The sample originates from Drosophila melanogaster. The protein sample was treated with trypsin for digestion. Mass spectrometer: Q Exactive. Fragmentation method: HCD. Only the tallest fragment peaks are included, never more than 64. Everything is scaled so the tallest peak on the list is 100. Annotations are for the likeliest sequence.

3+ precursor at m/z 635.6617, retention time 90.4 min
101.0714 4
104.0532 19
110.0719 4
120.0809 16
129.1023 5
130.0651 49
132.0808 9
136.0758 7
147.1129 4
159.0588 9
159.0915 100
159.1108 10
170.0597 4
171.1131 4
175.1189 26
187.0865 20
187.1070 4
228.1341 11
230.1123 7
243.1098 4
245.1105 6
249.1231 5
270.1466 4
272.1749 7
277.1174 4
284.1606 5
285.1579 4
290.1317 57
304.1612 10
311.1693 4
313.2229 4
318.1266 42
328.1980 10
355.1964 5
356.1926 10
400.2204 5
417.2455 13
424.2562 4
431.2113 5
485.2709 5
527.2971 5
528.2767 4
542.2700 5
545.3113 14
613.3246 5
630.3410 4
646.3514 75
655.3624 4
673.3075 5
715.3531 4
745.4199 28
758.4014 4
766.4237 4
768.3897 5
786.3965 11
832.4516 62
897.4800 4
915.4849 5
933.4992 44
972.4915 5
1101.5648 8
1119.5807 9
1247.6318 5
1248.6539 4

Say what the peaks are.
175.1189 y1+ +R | 304.1612 y2+ +E | 417.2455 y3+ +L | 646.3514 y5+ +TQ | 745.4199 y6+ +V | 832.4516 y7+ +S | 933.4992 y8+ +T | 1119.5807 y9+ +W | 1247.6318 y11+ +GA | 318.1266 b2+ +MW | 431.2113 b3+ +I | 715.3531 b7+ | 786.3965 b8+ +A | 400.2204 y3-NH3+ | 527.2971 y4-H2O+ | 528.2767 y4-NH3+ | 915.4849 y8-H2O+ | 1101.5648 y9-H2O+ | 768.3897 b8-H2O+ | 290.1317 a2+ | 758.4014 a8+ | 159.1108 internal-SV-CO | 171.1131 internal-IG | 187.1070 internal-SV | 228.1341 internal-IGG | 230.1123 internal-TQ | 285.1579 internal-GGLG | 101.0714 immonium Q | 104.0532 immonium M | 159.0915 immonium W

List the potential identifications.
MWIGGLGAWTSVTQLER (99%)